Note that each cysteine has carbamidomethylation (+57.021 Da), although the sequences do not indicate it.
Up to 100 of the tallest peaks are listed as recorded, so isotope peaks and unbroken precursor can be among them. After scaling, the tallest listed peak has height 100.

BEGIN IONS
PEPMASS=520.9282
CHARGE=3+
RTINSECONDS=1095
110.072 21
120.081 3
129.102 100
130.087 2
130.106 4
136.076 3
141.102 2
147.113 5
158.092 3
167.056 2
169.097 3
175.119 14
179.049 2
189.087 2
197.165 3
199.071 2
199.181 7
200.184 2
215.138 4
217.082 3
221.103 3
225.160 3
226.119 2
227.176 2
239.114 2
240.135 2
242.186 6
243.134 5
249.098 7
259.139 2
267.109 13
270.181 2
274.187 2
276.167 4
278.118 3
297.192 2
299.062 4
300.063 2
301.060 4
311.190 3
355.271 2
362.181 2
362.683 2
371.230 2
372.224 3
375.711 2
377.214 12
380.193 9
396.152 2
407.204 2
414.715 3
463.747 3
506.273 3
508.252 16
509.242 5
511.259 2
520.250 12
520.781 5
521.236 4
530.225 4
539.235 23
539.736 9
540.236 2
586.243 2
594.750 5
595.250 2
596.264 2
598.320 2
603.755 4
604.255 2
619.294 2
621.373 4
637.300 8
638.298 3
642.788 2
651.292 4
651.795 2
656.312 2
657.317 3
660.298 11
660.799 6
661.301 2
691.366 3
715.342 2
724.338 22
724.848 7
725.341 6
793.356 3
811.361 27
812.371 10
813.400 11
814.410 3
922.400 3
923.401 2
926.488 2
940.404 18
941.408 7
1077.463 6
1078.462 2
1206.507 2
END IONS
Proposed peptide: LKLEHESSEMTTR - very strong, 98%
Mods: none
Formula: C64H109N19O24S
Mass error: +0.9 ppm
Explained intensity: 54%
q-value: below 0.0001
Protein: Transcription termination factor Rho (rho, Q1D0P8)
Location: 150-162
Species: Myxococcus xanthus
Observed mass: 1559.763 Da
Stretches of unproven order: L1-K2
Matched peaks: 175.119 = y1, 276.167 = y2, 377.214 = y3, 508.252 = y4, 637.300 = y5, 811.361 = y7, 940.404 = y8, 1077.463 = y9, 539.235 = y9++, 1206.507 = y10, 603.755 = y10++, 660.298 = y11++, 242.186 = b2, 355.271 = b3, 621.373 = b5, 311.190 = b5++, 375.711 = b6++, 158.092 = y1-NH3, 259.139 = y2-NH3, 619.294 = y5-H2O, 793.356 = y7-H2O, 922.400 = y8-H2O, 530.225 = y9-H2O++, 594.750 = y10-H2O++, 651.292 = y11-H2O++, 715.342 = y12-H2O++, 225.160 = b2-NH3, 189.087 = int. ES-CO, 199.071 = int. ES-H2O, 215.138 = int. LE-CO, 217.082 = int. ES, 239.114 = int. EH-CO, 243.134 = int. LE, 249.098 = int. EH-H2O, 267.109 = int. EH, 362.181 = int. LEH-H2O, 371.230 = int. KLE, 380.193 = int. LEH, 396.152 = int. EHE, 110.072 = imm H, 539.736 = y9++ M+1, 540.236 = y9++ M+2, 595.250 = y10-H2O++ M+1, 604.255 = y10++ M+1, 638.298 = y5 M+1, 651.795 = y11-H2O++ M+1, 660.799 = y11++ M+1, 661.301 = y11++ M+2, 812.371 = y7 M+1, 923.401 = y8-H2O M+1, 941.408 = y8 M+1, 1078.462 = y9 M+1

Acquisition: Sample origin: Myxococcus xanthus DK 1622. Conditions of this sample: strain: DK1622 derivative. Protease: trypsin. Instrument for these spectra: Q Exactive.